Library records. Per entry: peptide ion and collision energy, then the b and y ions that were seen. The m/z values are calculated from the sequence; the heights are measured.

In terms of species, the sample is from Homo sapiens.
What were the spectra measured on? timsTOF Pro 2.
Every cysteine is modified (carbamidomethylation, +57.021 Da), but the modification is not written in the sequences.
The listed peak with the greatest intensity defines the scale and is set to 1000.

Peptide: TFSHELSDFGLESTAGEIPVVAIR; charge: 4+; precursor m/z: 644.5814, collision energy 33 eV
- 458.309:454 = y4
- 557.377:354 = y5
- 561.249:1000 = b10²⁺
- 654.430:815 = y6
- 715.341:780 = b6
- 767.514:738 = y7
- 917.400:801 = b8
- 953.578:135 = y9
- 987.531:64 = y19²⁺
- 1121.490:298 = b10
- 1212.695:390 = y12

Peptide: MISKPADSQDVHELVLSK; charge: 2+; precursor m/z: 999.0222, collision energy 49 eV
- 332.164:1000 = b3
- 347.229:490 = y3
- 460.259:897 = b4
- 688.424:426 = y6
- 825.483:374 = y7
- 1254.669:271 = y11
- 1551.747:245 = b14

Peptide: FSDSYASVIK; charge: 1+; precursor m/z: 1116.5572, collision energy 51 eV
- 446.297:1000 = y4
- 517.334:399 = y5
- 671.267:487 = b6
- 680.398:412 = y6
- 758.299:419 = b7
- 970.452:338 = b9